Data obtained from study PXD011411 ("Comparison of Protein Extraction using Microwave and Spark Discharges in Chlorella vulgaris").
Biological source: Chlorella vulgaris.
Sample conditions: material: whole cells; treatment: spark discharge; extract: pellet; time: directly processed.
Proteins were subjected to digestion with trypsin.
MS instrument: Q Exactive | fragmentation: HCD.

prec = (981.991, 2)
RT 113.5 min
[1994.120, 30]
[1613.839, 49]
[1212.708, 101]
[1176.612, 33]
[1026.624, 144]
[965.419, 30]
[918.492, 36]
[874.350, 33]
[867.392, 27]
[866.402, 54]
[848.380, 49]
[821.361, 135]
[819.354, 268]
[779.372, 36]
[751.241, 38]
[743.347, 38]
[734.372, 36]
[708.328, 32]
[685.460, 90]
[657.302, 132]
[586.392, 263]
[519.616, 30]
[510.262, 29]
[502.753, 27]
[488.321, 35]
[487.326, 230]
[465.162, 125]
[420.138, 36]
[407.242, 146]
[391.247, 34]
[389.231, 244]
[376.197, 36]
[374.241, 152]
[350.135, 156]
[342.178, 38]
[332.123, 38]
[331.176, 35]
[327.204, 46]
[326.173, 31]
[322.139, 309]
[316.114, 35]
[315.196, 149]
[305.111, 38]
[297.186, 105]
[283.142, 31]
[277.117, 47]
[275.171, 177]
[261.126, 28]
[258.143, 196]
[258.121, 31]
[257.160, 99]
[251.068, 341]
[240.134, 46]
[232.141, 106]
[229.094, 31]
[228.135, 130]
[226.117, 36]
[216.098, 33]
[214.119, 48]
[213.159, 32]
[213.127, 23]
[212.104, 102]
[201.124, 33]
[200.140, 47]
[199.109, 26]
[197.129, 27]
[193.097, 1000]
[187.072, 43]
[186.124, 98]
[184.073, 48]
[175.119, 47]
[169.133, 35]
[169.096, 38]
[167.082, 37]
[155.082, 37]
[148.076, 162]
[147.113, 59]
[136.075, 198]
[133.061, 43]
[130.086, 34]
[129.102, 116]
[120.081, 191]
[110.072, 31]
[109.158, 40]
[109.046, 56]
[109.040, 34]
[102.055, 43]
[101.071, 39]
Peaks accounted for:
y1	147.113
y2	275.171
y3	374.241
y4	487.326
y5	586.392
y6	685.460
y9	1026.624
y15	1613.839
b2	350.135
b3	465.162
b6	751.241
y1-H2O	129.102
y1-NH3	130.086
y2-H2O	257.160
y2-NH3	258.143
b2-H2O	332.123
a1	193.097
a2	322.139
internal VN-CO	186.124
internal NL-CO	200.140
internal LV	213.159
internal VN	214.119
internal NL	228.135
internal NN	229.094
internal NLV	327.204
internal NNL	342.178
imm Q	101.071
imm E	102.055
imm Y	136.075
Possible sequences:
* [+57.0215]-YEDNGDSVNNLVVLVQK | medium
* YE[+57.0215]DNGDSVNNLVVLVQK | very low
The peaks do not settle the modification site.